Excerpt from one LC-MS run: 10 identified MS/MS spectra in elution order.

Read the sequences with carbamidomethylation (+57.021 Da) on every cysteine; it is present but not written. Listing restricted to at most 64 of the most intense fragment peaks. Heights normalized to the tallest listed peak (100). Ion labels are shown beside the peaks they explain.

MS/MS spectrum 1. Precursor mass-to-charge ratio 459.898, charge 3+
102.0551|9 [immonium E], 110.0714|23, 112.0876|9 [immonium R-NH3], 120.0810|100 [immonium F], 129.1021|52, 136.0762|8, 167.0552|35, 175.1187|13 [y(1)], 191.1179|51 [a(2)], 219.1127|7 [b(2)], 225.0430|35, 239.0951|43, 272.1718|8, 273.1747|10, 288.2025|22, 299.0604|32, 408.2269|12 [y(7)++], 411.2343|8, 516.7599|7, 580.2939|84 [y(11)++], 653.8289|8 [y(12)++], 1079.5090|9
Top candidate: AFGATDAVEQGRR
Estimated probability: 0.90
Runners-up: none
Modifications: none
Elemental formula: C57H92N20O20
Measured neutral mass: 1376.672 Da
Order not fixed by the main ion series: G3-D6, A7-R12

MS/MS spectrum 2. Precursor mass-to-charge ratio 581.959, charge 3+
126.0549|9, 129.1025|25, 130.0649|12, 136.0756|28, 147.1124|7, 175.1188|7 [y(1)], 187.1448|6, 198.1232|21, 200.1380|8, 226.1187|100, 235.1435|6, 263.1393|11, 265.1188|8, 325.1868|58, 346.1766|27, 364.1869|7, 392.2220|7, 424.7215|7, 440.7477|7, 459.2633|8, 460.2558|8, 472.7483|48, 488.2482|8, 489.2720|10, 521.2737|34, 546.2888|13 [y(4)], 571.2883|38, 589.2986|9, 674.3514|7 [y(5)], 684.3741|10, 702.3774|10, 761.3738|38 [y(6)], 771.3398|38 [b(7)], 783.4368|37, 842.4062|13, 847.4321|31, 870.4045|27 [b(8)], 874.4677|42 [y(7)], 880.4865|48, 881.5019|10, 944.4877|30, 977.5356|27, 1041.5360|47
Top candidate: RDVNNDGVLSQEELR
Estimated probability: 0.90
Runners-up: none
Modifications: none
Elemental formula: C70H118N24O28
Measured neutral mass: 1742.855 Da
Order not fixed by the main ion series: R1-G7, E12-L14

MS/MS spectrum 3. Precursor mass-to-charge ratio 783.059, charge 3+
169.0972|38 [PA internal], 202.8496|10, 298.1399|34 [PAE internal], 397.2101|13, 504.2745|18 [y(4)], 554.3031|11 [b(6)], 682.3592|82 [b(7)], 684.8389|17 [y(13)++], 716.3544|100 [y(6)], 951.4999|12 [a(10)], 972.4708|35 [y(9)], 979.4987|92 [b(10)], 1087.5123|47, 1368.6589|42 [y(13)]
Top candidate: VRGGPSQPAEPALDGAQPDIERS
Estimated probability: 0.90
Runners-up: none
Modifications: none
Elemental formula: C98H159N31O36
Measured neutral mass: 2346.155 Da
Order not fixed by the main ion series: V1-S6, P8-E10, P11-D14, G15-Q17, P18-D19, I20-S23

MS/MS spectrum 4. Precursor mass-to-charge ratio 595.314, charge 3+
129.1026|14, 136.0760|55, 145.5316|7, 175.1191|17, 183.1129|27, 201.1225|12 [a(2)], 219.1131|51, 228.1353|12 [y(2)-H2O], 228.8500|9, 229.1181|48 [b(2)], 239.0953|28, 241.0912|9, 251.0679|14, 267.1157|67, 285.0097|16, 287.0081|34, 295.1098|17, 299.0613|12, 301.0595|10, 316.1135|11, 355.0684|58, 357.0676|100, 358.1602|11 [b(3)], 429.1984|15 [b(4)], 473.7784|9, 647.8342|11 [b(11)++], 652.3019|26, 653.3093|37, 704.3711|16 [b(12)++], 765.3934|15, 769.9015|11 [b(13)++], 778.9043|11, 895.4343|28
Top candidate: IDEALKTKEHEIMQV
Estimated probability: 0.90
Runners-up: none
Modifications: none
Elemental formula: C77H130N20O26S
Measured neutral mass: 1782.920 Da
Order not fixed by the main ion series: I1-D2, L5-E11, Q14-V15

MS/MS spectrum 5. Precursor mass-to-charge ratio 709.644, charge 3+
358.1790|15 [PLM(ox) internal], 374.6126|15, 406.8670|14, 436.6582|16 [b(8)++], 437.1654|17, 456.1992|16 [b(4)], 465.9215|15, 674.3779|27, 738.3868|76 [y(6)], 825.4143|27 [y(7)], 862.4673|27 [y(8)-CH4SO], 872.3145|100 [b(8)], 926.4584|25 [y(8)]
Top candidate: FGHNEGDDPTMTSPLM(ox)YAK
Estimated probability: 0.90
Runners-up: none
Modifications: oxidation on M16
Elemental formula: C91H135N23O32S2
Measured neutral mass: 2125.910 Da
Order not fixed by the main ion series: F1-N4, E5-D8, P9-M11, P14-K19

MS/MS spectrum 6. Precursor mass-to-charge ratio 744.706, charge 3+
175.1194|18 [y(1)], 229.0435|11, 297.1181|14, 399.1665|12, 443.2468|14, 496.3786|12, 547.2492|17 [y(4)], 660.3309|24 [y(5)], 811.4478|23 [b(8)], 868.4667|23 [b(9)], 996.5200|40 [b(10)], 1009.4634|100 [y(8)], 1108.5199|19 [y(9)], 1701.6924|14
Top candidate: AGLRGLNEGQQVGYELEQDR
Estimated probability: 0.90
Runners-up: none
Modifications: none
Elemental formula: C93H150N30O34
Measured neutral mass: 2231.096 Da
Order not fixed by the main ion series: A1-E8, G13-E15, E17-D19

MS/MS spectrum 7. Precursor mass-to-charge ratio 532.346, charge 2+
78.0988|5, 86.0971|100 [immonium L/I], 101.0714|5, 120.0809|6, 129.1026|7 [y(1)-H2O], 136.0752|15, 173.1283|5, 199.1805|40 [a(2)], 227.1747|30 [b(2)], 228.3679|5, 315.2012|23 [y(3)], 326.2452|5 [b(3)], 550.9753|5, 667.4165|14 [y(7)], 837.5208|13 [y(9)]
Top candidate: IIVAPALAPAK
Estimated probability: 0.90
Runners-up: none
Modifications: none
Elemental formula: C51H90N12O12
Measured neutral mass: 1062.677 Da
Order not fixed by the main ion series: P5-A8, P9-K11

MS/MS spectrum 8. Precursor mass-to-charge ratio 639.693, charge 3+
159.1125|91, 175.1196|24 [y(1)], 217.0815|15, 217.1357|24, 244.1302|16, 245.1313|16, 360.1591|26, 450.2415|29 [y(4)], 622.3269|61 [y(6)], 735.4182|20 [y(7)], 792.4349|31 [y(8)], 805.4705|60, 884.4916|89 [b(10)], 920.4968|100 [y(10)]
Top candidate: RVVITGGGSGIGAGLTAGFAR
Estimated probability: 0.90
Runners-up: none
Modifications: none
Elemental formula: C83H141N27O25
Measured neutral mass: 1916.057 Da
Order not fixed by the main ion series: R1-G10, G12-A13, T16-A17, G18-A20

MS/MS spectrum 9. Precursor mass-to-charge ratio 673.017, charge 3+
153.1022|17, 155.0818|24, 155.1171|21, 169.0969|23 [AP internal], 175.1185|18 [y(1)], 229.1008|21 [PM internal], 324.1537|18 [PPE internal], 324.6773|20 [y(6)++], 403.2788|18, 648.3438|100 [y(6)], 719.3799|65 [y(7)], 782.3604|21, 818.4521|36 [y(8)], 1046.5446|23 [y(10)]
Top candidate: KWGLPPEYPMVAPAYAAR
Estimated probability: 0.90
Runners-up: none
Modifications: none
Elemental formula: C96H141N23O23S
Measured neutral mass: 2016.029 Da
Order not fixed by the main ion series: K1-Y8, P9-M10, P13-A17

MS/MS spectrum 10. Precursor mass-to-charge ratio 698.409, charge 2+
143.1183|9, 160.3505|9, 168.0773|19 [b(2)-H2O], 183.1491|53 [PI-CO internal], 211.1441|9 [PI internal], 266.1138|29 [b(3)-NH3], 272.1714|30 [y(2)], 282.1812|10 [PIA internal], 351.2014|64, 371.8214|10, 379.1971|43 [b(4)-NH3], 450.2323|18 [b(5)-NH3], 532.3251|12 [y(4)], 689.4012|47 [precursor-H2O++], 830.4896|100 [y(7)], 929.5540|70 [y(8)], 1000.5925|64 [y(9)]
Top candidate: QGPIAVGQIFLPR
Estimated probability: 0.90
Runners-up: none
Modifications: none
Elemental formula: C65H106N18O16
Measured neutral mass: 1394.803 Da
Order not fixed by the main ion series: Q1-I4, G7-I9, F10-L11, P12-R13

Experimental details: The sample is from Caulobacter vibrioides. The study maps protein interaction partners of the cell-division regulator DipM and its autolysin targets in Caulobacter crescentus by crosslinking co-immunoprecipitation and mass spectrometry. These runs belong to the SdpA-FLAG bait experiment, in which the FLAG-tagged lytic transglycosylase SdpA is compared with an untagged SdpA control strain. The protein sample was treated with trypsin for digestion. Fragmentation: HCD; instrument: Q Exactive Plus.